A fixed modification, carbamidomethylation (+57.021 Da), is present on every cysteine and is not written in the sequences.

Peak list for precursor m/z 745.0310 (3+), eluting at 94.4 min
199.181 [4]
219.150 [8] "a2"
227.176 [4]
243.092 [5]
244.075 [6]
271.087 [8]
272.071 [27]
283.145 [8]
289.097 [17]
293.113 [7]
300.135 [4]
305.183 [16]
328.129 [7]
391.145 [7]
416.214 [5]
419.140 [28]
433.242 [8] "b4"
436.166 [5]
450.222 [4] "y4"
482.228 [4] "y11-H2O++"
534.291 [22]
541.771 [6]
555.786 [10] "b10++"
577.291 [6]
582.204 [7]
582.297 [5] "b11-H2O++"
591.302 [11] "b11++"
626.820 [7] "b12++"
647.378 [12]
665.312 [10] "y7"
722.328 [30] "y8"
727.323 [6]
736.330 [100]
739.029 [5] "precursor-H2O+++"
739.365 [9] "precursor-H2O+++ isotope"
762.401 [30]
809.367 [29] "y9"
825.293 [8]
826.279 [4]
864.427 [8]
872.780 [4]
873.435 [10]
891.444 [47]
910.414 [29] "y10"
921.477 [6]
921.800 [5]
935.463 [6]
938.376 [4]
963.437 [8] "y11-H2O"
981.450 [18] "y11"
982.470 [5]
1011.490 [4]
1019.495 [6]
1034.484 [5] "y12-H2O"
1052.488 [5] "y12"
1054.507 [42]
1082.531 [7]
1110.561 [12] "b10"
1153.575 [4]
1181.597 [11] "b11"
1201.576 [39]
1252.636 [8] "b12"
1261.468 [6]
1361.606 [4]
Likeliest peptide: VFSVRGTSFEAAATSGGSASSEK - 0.90
Modifications: none
Formula: C94H149N27O36
Error: +2.4 ppm
Matched intensity: 30%
Bonds covered: 9 of 22
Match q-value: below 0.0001
Protein match: Electron transfer flavoprotein subunit alpha, mitochondrial (Etfa, Q99LC5)
Location: 165-187
Species: Mus musculus
Residues whose order the peaks leave open: V1-V4, R5-E10, G17-A19, S20-K23

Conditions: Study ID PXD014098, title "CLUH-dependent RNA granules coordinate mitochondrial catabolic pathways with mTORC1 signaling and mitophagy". Organism(s): Mus musculus. Experimental condition: material: primary hepatocytes; genotype: liver-specific Cluh knockout. Proteins were subjected to digestion with trypsin. Instrument: Q Exactive, HCD.